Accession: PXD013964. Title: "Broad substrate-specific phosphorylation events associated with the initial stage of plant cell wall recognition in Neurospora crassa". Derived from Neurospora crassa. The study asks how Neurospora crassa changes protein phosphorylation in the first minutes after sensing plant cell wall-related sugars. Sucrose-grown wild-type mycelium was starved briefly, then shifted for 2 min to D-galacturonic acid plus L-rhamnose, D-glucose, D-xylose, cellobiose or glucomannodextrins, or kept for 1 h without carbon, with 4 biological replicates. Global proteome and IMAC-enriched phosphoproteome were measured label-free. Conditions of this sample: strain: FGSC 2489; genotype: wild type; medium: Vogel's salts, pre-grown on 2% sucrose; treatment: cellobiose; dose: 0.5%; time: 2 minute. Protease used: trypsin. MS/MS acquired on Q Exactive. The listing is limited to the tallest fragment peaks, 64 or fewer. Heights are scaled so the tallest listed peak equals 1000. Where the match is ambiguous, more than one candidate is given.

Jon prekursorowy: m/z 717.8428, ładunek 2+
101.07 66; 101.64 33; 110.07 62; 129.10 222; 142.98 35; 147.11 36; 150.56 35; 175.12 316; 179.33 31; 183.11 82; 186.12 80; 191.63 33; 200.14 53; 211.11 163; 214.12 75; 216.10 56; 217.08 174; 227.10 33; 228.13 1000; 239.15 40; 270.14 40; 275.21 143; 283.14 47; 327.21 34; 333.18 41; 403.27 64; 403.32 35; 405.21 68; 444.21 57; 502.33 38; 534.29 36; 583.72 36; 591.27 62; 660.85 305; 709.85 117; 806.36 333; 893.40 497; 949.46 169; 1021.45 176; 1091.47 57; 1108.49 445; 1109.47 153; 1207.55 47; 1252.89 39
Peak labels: 175.12 is y1 +R, 405.21 is y3 +TE, 591.27 is y5 +GE, 806.36 is y8 +SGA, 893.40 is y9 +S, 1021.45 is y10 +Q, 1108.49 is y11 +S, 1207.55 is y12 +V, 228.13 is b2 +IN, 327.21 is b3 +V, 1091.47 is y11-NH3, 211.11 is b2-NH3, 200.14 is a2, 186.12 is internal NV-CO, 214.12 is internal NV, 216.10 is internal SQ, 101.07 is imm(Q)
What it could be:
* INVSQSSGAGETER: 99%
PTMs: none; Precursor error: -2.5 ppm; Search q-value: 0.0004; Source protein: Far upstream element-binding protein 2 (NCU09352, Q7S2N6); Protein positions: 452-465; Organism: Neurospora crassa; Observed mass: 1433.671 Da; Order not shown by the fragments: I1-N2, S7-A9, G10-E11, T12-E13